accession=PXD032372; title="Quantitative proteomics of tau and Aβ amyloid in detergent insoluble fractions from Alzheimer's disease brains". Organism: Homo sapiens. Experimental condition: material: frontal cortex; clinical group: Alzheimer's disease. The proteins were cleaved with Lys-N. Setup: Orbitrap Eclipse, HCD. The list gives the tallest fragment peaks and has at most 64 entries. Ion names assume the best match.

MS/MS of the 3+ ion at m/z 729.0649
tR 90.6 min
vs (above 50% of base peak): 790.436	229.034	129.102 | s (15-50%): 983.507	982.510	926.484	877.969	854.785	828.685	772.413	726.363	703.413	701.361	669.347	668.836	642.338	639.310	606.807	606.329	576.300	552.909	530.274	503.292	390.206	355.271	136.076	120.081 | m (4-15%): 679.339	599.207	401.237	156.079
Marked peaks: 355.271 b3; 390.206 y3; 401.237 LSSI internal; 503.292 y4; 606.329 b11^2+; 703.413 y6; 772.413 y7-H2O; 790.436 y7; 926.484 b8; 983.507 b9
Top hit: KIIQEQDAGLDALSSIISRQ (90%)
Monoisotopic mass: 2184.1750 Da
Backbone bonds with an ion: 8 of 19
Protein match: Syntaxin-8 (STX8, Q9UNK0)
Position in protein: 146-165
Measured neutral mass: 2184.173 Da
Order not fixed by the main ion series: K1-I3, Q4-A8, L10-D11, A12-L13, S15-I16, S18-Q20